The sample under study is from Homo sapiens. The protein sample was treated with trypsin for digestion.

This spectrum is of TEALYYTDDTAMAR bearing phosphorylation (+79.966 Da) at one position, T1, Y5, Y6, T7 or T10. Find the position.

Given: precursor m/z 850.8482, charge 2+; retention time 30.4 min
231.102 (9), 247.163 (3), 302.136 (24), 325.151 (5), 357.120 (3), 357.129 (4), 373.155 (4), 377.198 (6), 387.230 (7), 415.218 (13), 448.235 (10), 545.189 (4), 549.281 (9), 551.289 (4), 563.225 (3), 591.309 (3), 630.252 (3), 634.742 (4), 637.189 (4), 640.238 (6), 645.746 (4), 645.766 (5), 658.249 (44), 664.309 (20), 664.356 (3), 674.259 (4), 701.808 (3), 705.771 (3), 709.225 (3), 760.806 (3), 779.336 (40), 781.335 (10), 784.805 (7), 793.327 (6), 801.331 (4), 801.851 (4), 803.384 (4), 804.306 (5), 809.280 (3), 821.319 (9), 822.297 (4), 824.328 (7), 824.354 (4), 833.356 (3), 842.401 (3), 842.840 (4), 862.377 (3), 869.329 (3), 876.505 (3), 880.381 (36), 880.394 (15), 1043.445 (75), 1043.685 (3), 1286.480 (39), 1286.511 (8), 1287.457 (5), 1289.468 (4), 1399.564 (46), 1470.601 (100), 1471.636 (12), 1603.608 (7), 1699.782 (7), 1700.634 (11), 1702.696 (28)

Placement on Y5 fits b5 at 658.249 and y9 at 1043.445; placement on Y6 does not. For b5 at 658.249, y8 at 880.381 and y9 at 1043.445, Y5 gives a match and placement on T7 gives none. The ions y10 at 1286.480, y11 at 1399.564 and y12 at 1470.601 fit Y5 and not T1. Site assignment: Y5 (TEALY[Phospho]YTDDTAMAR).

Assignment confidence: 0.99
Matched peaks:
302.136  b3
357.120  int LY[Phospho]
377.198  y3
415.218  b4
448.235  y4
549.281  y5
630.252  a5
634.742  y10-H2O²⁺
640.238  b5-H2O
658.249  b5
664.309  y6
779.336  y7
821.319  b6
862.377  y8-H2O
880.381  y8
1043.445  y9
1286.480  y10
1399.564  y11
1470.601  y12